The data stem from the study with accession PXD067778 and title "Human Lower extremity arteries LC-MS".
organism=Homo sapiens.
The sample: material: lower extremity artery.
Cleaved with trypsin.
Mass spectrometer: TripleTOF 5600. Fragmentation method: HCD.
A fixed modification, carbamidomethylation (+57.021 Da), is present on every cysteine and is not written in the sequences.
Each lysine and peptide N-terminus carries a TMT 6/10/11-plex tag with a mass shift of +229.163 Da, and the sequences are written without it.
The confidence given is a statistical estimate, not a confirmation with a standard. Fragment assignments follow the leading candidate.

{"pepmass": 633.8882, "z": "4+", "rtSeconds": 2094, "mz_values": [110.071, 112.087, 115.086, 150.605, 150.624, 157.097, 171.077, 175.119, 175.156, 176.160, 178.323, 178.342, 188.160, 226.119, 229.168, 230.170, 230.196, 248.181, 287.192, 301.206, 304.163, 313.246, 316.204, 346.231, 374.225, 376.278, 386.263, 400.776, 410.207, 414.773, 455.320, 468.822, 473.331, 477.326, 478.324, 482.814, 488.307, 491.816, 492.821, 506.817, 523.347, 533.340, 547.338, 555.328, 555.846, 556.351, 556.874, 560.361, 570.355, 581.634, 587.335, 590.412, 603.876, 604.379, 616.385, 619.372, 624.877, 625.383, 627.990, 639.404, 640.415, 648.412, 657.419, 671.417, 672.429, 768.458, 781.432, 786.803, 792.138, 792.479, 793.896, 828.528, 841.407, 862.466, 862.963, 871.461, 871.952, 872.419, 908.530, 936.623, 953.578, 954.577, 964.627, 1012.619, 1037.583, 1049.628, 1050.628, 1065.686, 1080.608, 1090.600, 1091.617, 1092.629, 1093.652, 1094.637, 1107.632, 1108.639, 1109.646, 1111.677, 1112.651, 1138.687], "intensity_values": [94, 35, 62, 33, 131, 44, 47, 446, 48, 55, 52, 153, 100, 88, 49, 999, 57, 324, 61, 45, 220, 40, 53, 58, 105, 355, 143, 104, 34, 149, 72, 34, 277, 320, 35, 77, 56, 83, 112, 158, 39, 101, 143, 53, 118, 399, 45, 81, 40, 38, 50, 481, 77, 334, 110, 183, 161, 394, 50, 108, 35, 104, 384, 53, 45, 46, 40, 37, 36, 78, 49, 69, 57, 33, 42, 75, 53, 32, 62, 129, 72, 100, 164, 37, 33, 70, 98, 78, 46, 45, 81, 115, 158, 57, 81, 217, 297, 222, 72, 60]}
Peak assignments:
  230.170 intact tag
  657.419 y4
  376.278 y1
  473.331 y2
  619.372 b8++
  506.817 b6++
  414.773 b4++
  639.404 y4-H2O
  374.225 b2
  648.412 y8++
  560.361 y3
  455.320 y2-H2O
  828.528 b4
  287.192 b1
  346.231 a2
  1012.619 b6
Rank 1: GSPKPSPQPSPKPSPK [0.99]
PTMs: only the fixed ones; Chemical formula: C104[13C]16H198N24[15N]4O30; Calculated mass: 2531.5247 Da; Intensity explained: 27%; Source protein: Leiomodin-1 (LMOD1, P29536); Residues: 507-522; Protein's organism: Homo sapiens; Measured neutral mass: 2531.524 Da